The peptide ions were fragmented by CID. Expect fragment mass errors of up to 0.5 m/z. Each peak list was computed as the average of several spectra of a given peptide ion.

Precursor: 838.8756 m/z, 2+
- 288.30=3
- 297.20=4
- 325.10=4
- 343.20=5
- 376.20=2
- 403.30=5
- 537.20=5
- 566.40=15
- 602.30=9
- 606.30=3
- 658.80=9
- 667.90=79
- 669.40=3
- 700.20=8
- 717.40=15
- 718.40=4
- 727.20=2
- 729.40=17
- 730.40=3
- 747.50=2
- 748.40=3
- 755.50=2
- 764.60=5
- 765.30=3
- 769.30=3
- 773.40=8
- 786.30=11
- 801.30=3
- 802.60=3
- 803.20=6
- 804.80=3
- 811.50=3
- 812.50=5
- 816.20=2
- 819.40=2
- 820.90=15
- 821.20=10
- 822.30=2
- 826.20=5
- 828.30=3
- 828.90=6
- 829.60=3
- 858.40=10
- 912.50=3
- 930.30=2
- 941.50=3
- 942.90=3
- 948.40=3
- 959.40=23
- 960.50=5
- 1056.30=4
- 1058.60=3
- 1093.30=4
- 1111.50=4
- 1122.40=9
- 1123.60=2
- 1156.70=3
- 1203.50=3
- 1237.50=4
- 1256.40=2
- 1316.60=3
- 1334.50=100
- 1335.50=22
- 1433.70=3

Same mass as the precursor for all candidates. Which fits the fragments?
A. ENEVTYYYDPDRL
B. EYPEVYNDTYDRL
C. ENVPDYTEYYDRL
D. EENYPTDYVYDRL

The answer is C.

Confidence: 0.99
Marked peaks: y(10) 1334.50 | y(10)++ 667.90 | y(7) 959.40 | y(10) isotope 1335.50 | y(5) 729.40 | y(4) 566.40 | y(11)++ 717.40 | y(6) 858.40 | y(10)-H2O++ 658.80 | y(8) 1122.40 | b(12)++ 773.40 | b(6)-H2O 700.20 | b(3) 343.20 | y(3) 403.30 | b(5)-H2O 537.20 | y(7) isotope 960.50 | b(3)-H2O 325.10 | y(9) 1237.50 | b(9) 1111.50 | y(11) 1433.70 | b(7)-H2O 801.30 | b(8) 948.40 | y(5) isotope 730.40 | y(7)-H2O 941.50 | y(10)-H2O 1316.60 | y(2) 288.30 | b(7) 819.40 | b(8)-H2O 930.30 | b(10)-H2O 1256.40 | y(8) isotope 1123.60